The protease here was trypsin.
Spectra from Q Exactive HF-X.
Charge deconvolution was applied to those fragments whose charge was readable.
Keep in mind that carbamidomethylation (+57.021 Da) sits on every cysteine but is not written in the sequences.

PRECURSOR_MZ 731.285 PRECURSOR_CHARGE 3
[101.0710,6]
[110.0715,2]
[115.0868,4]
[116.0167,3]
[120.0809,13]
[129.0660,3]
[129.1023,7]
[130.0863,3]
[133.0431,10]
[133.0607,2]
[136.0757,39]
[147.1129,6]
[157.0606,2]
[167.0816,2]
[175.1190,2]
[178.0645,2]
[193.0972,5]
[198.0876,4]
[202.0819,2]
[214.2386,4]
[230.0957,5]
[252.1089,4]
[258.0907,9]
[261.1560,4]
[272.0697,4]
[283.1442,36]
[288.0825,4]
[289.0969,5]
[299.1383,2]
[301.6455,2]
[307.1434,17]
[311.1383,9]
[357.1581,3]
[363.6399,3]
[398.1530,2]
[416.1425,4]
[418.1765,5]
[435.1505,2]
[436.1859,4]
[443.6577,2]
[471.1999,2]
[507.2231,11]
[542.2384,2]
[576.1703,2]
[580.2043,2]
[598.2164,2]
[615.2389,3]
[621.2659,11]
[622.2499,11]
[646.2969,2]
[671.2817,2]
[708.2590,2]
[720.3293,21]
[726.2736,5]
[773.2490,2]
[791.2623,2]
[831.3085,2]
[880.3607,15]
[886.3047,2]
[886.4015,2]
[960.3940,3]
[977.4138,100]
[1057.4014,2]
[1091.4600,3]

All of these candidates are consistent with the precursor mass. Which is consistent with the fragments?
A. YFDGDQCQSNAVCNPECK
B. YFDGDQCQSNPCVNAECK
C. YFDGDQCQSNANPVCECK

Choice B (YFDGDQCQSNPCVNAECK). How many b and y ions does each candidate match? 9 for A, 13 for B and 9 for C.

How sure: secure
Fragment matches: {"101.0710": "imm(Q)", "120.0809": "imm(F)", "129.1023": "y1-H2O", "130.0863": "y1-NH3", "133.0431": "imm(C(cam))", "136.0757": "imm(Y)", "147.1129": "y1", "202.0819": "SN internal", "230.0957": "PC-CO internal", "258.0907": "PC internal", "283.1442": "a2", "288.0825": "DGD internal", "289.0969": "QC internal", "307.1434": "y2", "311.1383": "b2", "357.1581": "PCV internal", "416.1425": "DGDQ internal", "418.1765": "y3-H2O", "435.1505": "FDGD internal", "436.1859": "y3", "471.1999": "NPCV internal", "507.2231": "y4", "542.2384": "PCVNA internal", "580.2043": "b5-H2O", "598.2164": "b5", "621.2659": "y5", "671.2817": "PCVNAE internal", "708.2590": "b6-H2O", "720.3293": "y6", "726.2736": "b6", "880.3607": "y7", "886.3047": "b7", "960.3940": "y8-NH3", "977.4138": "y8", "1091.4600": "y9"}